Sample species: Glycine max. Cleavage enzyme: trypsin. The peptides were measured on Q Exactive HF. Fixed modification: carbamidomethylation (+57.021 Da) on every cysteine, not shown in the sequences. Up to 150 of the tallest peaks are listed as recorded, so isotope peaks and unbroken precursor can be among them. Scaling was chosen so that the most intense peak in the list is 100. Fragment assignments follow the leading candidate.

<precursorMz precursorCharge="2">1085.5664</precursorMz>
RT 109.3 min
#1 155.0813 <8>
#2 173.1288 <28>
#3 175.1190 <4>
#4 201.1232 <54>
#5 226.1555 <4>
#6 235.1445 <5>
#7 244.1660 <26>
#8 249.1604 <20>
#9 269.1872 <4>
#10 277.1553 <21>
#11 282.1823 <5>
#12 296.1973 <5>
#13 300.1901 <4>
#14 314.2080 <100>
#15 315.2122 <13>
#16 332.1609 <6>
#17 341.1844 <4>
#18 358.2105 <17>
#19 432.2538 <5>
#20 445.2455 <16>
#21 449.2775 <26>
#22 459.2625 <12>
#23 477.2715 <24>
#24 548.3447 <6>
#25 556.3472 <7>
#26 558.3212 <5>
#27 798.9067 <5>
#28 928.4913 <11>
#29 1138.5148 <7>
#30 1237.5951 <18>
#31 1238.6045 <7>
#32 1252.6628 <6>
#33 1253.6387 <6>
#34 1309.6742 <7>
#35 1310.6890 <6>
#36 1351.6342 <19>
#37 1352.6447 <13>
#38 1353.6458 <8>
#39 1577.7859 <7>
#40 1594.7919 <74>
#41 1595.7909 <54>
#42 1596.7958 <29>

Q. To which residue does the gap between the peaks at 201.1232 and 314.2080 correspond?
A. Observed difference: 113.0848. Matching residue: leucine or isoleucine (L/I). Residue mass: 113.0841.

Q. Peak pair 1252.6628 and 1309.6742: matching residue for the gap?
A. The distance between the peaks is 57.0114, which fits the residue mass of glycine (G), 57.0215.

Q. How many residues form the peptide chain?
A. Residues: 20.

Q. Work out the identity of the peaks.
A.
* 244.1660 = y2
* 358.2105 = y3
* 556.3472 = y5
* 1252.6628 = y11
* 1309.6742 = y12
* 1594.7919 = y15
* 201.1232 = b2
* 314.2080 = b3
* 477.2715 = b4
* 226.1555 = y2-H2O
* 341.1844 = y3-NH3
* 296.1973 = b3-H2O
* 459.2625 = b4-H2O
* 173.1288 = a2
* 449.2775 = a4
* 155.0813 = int PG
* 249.1604 = int LY-CO
* 277.1553 = int LY
* 315.2122 = b3 iso1
* 1310.6890 = y12 iso1
* 1595.7909 = y15 iso1
* 1596.7958 = y15 iso2

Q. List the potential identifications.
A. SILYVPGMGPLNNEEVVNPK
Probability: 99%

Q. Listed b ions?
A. b2, b3 and b4.

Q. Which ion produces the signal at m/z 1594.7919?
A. mz=1594.7919; ion=y15; description=the last 15 residues (PGMGPLNNEEVVNPK), charge 1+

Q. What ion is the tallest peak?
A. The annotation at m/z 314.2080 is b3, which stands for the first 3 residues (SIL), charge 1+.

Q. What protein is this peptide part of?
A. Histidine kinase/HSP90-like ATPase domain-containing protein (LOC100819778, I1JEL6), residues 387 to 406 (other genes whose proteins hold it: 1).